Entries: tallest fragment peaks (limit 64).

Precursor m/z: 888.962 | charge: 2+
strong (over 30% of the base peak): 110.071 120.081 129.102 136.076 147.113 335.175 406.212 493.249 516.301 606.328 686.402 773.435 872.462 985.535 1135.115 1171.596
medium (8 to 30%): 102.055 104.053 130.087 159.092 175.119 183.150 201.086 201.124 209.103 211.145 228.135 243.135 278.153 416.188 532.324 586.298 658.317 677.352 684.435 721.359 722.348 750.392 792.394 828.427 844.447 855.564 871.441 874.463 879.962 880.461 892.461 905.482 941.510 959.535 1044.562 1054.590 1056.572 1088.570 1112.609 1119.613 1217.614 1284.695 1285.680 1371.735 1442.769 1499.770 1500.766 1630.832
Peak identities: 102.06 [immonium E] | 104.05 [immonium M] | 129.10 [y1-H2O] | 130.09 [y1-NH3] | 147.11 [y1] | 201.12 [internal LS] | 243.14 [internal LE] | 278.15 [y2] | 335.18 [y3] | 406.21 [y4] | 416.19 [b4] | 493.25 [y5] | 586.30 [b11++] | 606.33 [y6] | 658.32 [b6] | 677.35 [b13-H2O++] | 721.36 [y7] | 750.39 [b15++] | 792.39 [y8] | 872.46 [b8] | 879.96 [precursor-H2O++] | 880.46 [precursor-NH3++] | 905.48 [y9] | 985.54 [b9] | 1056.57 [b10] | 1119.61 [y11] | 1171.60 [b11] | 1284.70 [b12] | 1371.74 [b13] | 1442.77 [b14] | 1499.77 [b15] | 1500.77 [b15 isotope] | 1630.83 [b16]
Candidates, best first: {"SRGDLETLLADLSAGMK": "99%"}
Chemical formula: C74H129N21O27S | Calculated monoisotopic mass: 1775.9087 Da | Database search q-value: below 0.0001 | Protein match: Sel1 domain protein repeat-containing protein (Amuc_2163, B2UPU2) | Residues: 280-296 | Protein's organism: Akkermansia muciniphila | Measured neutral mass: 1775.909 Da

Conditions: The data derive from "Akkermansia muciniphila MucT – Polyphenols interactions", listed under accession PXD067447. Sample source (organism): Akkermansia muciniphila ATCC BAA-835. Sample conditions: strain: MucT (ATCC BAA-835); material: cells; medium: basal medium; treatment: vehicle control; time: 12 h. Enzyme: trypsin. Fragmentation was carried out by HCD, with Orbitrap Exploris 480 as the instrument.